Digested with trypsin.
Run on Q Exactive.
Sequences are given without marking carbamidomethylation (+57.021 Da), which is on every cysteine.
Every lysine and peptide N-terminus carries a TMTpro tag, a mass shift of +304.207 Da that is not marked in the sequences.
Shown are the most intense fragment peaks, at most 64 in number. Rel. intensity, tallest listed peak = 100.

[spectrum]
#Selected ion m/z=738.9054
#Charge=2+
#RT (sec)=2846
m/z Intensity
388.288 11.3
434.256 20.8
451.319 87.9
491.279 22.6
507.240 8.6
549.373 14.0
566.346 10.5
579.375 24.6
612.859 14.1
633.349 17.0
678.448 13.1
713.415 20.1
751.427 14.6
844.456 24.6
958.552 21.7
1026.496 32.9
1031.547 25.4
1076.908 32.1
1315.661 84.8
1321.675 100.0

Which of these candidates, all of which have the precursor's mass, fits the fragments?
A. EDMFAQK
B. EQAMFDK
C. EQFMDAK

Option: B; peptide: EQAMFDK.

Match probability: 99%
Peak identities: y1 at 451.319; b6 at 1026.496; y4 at 844.456; b1 at 434.256; y3 at 713.415; b3 at 633.349; y2 at 566.346